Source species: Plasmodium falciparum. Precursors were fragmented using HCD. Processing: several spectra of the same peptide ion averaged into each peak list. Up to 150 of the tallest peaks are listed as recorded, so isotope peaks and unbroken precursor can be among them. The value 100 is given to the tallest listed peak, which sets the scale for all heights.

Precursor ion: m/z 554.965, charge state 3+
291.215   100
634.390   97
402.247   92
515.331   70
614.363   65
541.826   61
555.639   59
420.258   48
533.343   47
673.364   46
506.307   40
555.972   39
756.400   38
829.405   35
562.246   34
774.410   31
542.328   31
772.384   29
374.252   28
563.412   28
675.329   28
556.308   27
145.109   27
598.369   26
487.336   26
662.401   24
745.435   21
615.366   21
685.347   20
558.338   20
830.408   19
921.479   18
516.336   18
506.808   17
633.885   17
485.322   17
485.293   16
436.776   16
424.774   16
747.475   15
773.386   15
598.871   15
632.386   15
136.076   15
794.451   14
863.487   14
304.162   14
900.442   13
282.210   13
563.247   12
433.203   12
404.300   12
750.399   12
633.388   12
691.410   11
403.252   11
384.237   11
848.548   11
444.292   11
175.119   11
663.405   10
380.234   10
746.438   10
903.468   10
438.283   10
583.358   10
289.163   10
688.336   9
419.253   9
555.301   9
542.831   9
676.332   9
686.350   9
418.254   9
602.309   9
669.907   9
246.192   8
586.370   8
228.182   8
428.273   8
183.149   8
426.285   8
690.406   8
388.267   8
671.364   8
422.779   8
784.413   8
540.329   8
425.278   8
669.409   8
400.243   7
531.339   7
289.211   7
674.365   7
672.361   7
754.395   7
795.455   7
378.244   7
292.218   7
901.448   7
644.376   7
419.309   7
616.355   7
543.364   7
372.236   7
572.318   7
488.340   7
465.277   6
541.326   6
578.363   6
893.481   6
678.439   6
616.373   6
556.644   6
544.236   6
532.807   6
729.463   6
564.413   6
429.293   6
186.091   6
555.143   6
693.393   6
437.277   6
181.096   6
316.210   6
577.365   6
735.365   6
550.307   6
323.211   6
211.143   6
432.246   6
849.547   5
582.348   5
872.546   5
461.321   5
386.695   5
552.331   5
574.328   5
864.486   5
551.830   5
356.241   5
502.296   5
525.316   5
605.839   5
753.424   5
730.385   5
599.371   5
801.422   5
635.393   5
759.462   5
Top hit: (itraq4)-GSLLFTAGPLEEER - 0.99
Mods: an iTRAQ 4-plex tag on the N-terminus
Molecular formula: C71[13C]3H119N18[15N]O24
Calculated monoisotopic mass: 1661.8746 Da
Residues whose order the peaks leave open: G1-S2
Interpreted peaks:
- b3, 402.25
- b4, 515.33
- y7, 829.41
- y4, 562.25
- y6, 772.38
- a3, 374.25
- y5, 675.33
- tag ion, 145.11
- a4, 487.34
- b5, 662.40
- b6-H2O, 745.44
- y7+i, 830.41
- b4+i, 516.34
- y6+i, 773.39
- y2, 304.16
- y8, 900.44
- y4+i, 563.25
- y3, 433.20
- b3+i, 403.25
- b3-H2O, 384.24
- y1, 175.12
- b5+i, 663.41
- b6-H2O+i, 746.44
- b2, 289.16
- y5+i, 676.33
- y8+i, 901.45
- a4+i, 488.34
- y4-H2O, 544.24
- y6^2, 386.70